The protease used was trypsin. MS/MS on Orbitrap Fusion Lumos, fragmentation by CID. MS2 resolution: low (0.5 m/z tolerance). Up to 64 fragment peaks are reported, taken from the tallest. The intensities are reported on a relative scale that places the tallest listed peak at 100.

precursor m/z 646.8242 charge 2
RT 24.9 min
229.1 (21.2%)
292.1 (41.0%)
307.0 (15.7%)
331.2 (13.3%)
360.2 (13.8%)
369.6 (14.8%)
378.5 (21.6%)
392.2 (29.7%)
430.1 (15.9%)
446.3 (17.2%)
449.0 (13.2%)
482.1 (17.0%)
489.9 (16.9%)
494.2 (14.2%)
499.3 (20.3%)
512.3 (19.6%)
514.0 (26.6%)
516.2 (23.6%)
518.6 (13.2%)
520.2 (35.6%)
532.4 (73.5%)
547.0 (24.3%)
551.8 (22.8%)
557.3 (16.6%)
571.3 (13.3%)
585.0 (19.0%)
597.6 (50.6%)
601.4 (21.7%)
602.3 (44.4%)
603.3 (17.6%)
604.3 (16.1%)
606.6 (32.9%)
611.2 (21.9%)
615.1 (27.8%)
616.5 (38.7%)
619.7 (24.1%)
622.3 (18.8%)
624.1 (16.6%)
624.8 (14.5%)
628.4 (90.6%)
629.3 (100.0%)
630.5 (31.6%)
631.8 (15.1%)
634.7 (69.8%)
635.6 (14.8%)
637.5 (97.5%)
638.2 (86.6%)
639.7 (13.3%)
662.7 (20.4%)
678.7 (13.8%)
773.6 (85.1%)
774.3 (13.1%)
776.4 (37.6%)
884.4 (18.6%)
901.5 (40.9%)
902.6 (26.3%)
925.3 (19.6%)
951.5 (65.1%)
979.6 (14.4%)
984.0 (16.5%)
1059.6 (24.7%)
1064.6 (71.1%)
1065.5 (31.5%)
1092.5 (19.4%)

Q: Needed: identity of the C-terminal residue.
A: It is lysine (K).

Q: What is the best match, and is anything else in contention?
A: VEM[Dioxidation]QPTELVSK
Chance of being right: 90%

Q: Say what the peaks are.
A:
y4+ 446.3
y7+ 773.6
y8+ 901.5
y9+ 1064.6
y10++ 597.6
b2+ 229.1
b3+ 392.2
b4+ 520.2
b9+ 1059.6
precursor-H2O++ 638.2
y8+ isotope 902.6
y9+ isotope 1065.5

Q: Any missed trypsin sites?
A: The peptide contains none.

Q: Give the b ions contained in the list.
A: b2, b3, b4 and b9.

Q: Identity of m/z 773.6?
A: The signal at m/z 773.6 corresponds to y7+, namely the last 7 residues (PTELVSK), charge 1+.

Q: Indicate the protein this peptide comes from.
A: Band 4.1-like protein 2 (EPB41L2, O43491, Homo sapiens), residues 161 to 171.